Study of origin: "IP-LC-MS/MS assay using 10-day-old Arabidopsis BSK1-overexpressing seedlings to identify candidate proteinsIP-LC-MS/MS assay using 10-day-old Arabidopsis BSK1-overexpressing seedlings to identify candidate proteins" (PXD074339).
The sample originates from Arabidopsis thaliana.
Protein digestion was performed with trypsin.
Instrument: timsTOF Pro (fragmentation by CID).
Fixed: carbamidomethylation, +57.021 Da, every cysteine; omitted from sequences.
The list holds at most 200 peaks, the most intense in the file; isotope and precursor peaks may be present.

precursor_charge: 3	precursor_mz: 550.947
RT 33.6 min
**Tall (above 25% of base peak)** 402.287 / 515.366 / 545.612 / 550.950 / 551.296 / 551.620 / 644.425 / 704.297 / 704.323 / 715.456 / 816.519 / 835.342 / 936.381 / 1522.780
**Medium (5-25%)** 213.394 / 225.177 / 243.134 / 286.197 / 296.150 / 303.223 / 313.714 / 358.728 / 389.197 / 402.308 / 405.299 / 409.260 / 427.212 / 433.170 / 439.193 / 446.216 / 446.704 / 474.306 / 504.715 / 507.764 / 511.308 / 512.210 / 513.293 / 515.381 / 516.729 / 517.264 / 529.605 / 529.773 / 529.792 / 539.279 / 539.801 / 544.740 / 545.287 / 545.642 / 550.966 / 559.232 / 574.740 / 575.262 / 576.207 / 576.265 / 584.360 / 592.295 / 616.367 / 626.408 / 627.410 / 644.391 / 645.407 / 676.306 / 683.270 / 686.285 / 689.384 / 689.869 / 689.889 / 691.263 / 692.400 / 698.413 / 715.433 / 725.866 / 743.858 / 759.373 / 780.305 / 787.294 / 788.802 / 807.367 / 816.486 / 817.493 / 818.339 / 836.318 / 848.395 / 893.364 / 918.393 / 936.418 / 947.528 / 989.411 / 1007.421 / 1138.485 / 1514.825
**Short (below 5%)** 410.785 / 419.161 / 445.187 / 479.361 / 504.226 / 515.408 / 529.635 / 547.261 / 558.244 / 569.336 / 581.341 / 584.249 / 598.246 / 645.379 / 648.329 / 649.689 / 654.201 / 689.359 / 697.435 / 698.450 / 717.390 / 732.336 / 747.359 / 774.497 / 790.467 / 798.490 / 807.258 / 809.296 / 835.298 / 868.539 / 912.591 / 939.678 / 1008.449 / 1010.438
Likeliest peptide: KGEMEEMTAELVKR (confidence 90%)
Formula: C68H119N19O24S2
Calculated mass: 1649.8117 Da
Intensity explained: 34%
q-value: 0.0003
Neutral mass: 1649.819 Da
Order not shown by the fragments: K1-M4, V12-R14
Ion assignments: 402.287 -> y3; 515.366 -> y4; 715.456 -> y6; 816.486 -> y7; 947.528 -> y8; 446.216 -> b4; 575.262 -> b5; 704.297 -> b6; 835.342 -> b7; 936.381 -> b8; 1007.421 -> b9; 626.408 -> y5-H2O; 697.435 -> y6-H2O; 698.413 -> y6-NH3; 798.490 -> y7-H2O; 529.792 -> y9-H2O++; 686.285 -> b6-H2O; 989.411 -> b9-H2O; 550.950 -> precursor+++; 627.410 -> y5-H2O iso1; 817.493 -> y7 iso1